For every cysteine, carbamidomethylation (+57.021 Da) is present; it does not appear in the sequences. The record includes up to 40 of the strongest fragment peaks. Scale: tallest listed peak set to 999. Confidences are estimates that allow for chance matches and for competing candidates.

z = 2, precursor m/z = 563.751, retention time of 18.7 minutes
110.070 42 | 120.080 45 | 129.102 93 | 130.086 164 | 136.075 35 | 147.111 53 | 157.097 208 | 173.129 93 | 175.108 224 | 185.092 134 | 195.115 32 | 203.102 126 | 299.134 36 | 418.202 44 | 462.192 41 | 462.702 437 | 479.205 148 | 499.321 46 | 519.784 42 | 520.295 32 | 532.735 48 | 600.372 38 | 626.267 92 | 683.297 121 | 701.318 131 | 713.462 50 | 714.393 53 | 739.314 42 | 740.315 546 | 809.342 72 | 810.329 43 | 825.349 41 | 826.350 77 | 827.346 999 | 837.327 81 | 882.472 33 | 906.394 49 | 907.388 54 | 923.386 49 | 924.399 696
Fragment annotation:
- 120.080: F immonium
- 175.108: a2
- 185.092: b2-H2O
- 203.102: b2
- 299.134: int. PSGG
- 462.702: y9 2+
- 479.205: y4
- 626.267: y5
- 683.297: y6
- 740.315: y7
- 809.342: y8-H2O
- 810.329: y8-NH3
- 827.346: y8
- 906.394: y9-H2O
- 924.399: y9
Proposed peptide: TTPSGGFGSCR
Confidence: 0.99
Other candidates: -
Modified residues: only the fixed ones; Theoretical neutral mass: 1125.4873 Da; Observed mass: 1125.487 Da

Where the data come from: Digestion enzyme: trypsin. Instrument = LTQ Orbitrap.